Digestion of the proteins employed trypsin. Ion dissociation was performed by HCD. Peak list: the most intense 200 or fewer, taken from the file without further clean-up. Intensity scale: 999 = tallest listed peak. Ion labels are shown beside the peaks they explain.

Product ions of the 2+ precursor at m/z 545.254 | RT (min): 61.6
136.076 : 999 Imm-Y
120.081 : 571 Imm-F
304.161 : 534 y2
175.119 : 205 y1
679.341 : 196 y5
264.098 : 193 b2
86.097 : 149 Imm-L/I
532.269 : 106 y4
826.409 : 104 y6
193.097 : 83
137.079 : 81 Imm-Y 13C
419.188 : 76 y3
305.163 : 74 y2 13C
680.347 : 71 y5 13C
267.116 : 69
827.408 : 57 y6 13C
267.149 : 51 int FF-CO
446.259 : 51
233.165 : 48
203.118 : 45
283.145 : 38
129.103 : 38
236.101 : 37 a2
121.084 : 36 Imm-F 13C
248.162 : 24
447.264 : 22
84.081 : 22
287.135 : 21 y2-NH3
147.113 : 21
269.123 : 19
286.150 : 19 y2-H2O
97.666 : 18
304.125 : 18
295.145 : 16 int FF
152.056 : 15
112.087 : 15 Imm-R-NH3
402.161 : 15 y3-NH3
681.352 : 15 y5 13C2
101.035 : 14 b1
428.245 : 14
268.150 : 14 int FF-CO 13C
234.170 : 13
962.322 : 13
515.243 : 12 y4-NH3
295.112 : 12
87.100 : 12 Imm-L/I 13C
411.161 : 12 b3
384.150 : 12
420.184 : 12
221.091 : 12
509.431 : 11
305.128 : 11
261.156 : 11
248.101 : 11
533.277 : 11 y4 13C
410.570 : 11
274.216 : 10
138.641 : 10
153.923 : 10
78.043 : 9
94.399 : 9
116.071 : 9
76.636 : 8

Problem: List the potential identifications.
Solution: (carb)-GYFFLDER (0.99)

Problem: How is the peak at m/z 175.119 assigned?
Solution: The m/z 175.119 peak is y1, meaning the last residue (R), charge 1+.

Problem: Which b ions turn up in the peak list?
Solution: b1, b2 and b3.